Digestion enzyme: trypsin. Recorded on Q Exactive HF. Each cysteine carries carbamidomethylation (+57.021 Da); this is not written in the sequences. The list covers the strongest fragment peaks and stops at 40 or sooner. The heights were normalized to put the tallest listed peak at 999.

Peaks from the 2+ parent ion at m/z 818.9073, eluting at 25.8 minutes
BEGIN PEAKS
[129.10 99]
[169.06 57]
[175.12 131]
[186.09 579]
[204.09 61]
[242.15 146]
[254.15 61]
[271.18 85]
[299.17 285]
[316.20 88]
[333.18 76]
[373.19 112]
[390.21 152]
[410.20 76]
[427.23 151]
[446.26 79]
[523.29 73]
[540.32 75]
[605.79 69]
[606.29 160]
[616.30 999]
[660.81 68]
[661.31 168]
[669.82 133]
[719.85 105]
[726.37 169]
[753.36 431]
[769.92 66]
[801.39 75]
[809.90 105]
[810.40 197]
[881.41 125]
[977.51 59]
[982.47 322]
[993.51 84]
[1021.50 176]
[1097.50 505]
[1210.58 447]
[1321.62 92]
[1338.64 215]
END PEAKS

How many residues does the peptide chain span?
Peptide length = 14 residues.

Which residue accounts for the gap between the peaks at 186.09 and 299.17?
Taking the difference yields 113.08, in agreement with leucine or isoleucine (L/I), residue mass 113.08.

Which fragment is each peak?
175.12 [y1], 390.21 [y3], 616.30 [y5], 753.36 [y6], 881.41 [y7], 982.47 [y8], 1097.50 [y9], 1210.58 [y10], 605.79 [y10++], 1338.64 [y11], 669.82 [y11++], 726.37 [y12++], 186.09 [b2], 299.17 [b3], 427.23 [b4], 540.32 [b5], 1021.50 [b9], 1321.62 [y11-NH3], 660.81 [y11-H2O++], 661.31 [y11-NH3++], 169.06 [b2-NH3], 410.20 [b4-NH3], 523.29 [b5-NH3], 271.18 [a3], 993.51 [a9], 809.90 [parent-H2O++], 810.40 [parent-NH3++], 242.15 [internal IQ]

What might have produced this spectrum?
ANIQLDTQHPESQR 0.99